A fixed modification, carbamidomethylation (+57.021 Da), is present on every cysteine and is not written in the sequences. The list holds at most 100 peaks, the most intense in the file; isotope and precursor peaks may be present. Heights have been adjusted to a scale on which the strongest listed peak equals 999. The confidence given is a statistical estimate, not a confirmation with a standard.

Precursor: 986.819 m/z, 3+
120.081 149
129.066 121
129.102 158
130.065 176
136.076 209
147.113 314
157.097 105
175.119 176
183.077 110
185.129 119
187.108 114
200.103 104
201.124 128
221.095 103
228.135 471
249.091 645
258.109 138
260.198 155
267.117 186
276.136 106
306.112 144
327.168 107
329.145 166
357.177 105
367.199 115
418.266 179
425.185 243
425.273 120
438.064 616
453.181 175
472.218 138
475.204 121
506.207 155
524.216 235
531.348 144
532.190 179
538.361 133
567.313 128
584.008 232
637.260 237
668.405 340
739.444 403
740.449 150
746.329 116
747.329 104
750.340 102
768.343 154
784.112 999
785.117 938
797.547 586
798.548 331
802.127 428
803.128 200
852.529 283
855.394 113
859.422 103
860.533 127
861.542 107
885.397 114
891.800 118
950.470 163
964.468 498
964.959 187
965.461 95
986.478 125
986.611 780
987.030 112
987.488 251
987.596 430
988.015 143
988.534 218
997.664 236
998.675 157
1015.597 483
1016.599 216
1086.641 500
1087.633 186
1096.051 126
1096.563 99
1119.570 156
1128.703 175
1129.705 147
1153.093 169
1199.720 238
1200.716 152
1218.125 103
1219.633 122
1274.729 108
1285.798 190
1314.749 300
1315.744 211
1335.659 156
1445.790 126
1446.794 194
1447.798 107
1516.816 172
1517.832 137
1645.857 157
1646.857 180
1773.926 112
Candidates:
  M[Oxidation]TGFAMLSSGSVQEAMDLAYIAHLSAIK - 0.99
PTMs: oxidation on M1 | Calculated mass: 2957.4337 Da | Matched intensity: 40% | Organism: Dehalobacter restrictus
Peak annotations:
mz,ion
249.091,b2
1086.641,y10
1015.597,y9
739.444,y7
668.405,y6
147.113,y1
1314.749,y12
852.529,y8
425.185,a4
1199.720,y11
637.260,b6-H2O
524.216,b5
1016.599,y9 13C
1315.744,y12 13C
136.076,imm. Y
1446.794,y13 13C
1646.857,y15 13C
418.266,y4
453.181,b4
1516.816,y14
329.145,internal QEA
129.102,y1-H2O
1645.857,y15
260.198,y2
506.207,b5-H2O
768.343,b7
1200.716,y11 13C
740.449,y7 13C
120.081,imm. F
306.112,b3
531.348,y5
1517.832,y14 13C
201.124,y4-NH3²⁺
1096.051,y21²⁺
1445.790,y13
1773.926,y16
1447.798,y13 13C2
276.136,internal GFA
357.177,internal VQE
1218.125,y23²⁺
221.095,a2
750.340,b7-H2O

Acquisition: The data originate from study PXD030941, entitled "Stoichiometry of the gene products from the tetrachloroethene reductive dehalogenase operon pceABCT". Species sampled: Dehalobacter restrictus. Digested with trypsin. The instrument was Orbitrap Exploris 480, and the fragmentation method was HCD.